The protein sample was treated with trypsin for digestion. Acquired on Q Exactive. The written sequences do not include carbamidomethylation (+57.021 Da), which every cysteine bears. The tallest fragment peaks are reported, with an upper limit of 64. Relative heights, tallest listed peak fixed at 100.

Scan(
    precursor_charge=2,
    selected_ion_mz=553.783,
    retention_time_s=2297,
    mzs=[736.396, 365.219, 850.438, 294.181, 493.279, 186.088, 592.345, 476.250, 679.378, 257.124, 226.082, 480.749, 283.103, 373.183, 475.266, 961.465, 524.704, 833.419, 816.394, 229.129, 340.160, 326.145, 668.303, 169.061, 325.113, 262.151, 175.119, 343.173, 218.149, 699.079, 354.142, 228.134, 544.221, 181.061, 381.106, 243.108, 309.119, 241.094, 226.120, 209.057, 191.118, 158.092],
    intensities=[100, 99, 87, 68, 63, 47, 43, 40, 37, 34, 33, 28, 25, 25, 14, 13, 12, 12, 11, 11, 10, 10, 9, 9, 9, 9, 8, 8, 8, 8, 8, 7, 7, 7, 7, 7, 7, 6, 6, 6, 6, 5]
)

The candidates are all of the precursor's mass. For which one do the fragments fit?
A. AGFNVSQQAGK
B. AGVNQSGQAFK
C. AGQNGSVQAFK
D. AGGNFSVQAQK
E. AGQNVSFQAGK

(C)
Matched b and y fragment ions: 0 for A, 4 for B, 8 for C, 1 for D and 3 for E.

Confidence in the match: 99%
Interpreted peaks: 736.396: y7 | 365.219: y3 | 850.438: y8 | 294.181: y2 | 493.279: y4 | 186.088: internal-GQ | 592.345: y5 | 476.250: y4-NH3 | 679.378: y6 | 257.124: b3 | 480.749: y9-H2O++ | 475.266: y4-H2O | 961.465: y9-NH3 | 833.419: y8-NH3 | 229.129: a3 | 354.142: b4-NH3 | 228.134: internal-VQ | 243.108: internal-QN | 158.092: internal-GQ-CO